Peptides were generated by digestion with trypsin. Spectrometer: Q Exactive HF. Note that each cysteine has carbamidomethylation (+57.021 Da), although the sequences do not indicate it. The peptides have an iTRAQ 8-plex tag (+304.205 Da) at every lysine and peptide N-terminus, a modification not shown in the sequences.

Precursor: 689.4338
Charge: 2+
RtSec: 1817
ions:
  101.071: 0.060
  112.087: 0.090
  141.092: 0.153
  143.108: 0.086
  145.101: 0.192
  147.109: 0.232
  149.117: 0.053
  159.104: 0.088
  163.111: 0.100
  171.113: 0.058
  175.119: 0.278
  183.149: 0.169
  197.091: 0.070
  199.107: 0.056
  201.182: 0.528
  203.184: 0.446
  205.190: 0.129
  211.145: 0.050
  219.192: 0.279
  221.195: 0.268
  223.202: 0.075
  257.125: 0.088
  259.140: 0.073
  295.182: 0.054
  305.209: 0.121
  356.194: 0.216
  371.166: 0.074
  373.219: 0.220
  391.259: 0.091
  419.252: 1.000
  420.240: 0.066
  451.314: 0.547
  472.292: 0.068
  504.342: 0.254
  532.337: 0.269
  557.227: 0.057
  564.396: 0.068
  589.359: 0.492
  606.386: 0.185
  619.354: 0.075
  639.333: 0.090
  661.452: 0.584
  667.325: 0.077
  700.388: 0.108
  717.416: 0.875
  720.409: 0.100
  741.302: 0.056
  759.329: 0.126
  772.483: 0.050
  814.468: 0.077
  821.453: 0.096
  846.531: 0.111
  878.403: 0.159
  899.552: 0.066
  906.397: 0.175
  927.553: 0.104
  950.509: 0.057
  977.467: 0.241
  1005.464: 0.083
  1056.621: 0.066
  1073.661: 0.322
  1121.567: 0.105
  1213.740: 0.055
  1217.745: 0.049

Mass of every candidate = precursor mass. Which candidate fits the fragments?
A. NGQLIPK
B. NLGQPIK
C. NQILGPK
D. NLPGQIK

Result: B, NLGQPIK. Number of matched b and y ions: 5 for A, 10 for B, 3 for C and 7 for D.

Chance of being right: 0.99
Annotation: Imm-Q at 101.071, internal LG at 171.113, internal PI-CO at 183.149, internal PI at 211.145, intact tag at 305.209, a1 at 391.259, b1 at 419.252, y1 at 451.314, a2 at 504.342, b2 at 532.337, y2 at 564.396, b3 at 589.359, y3 at 661.452, b4-NH3 at 700.388, b4 at 717.416, y4-NH3 at 772.483, b5 at 814.468, y5 at 846.531, a6 at 899.552, b6 at 927.553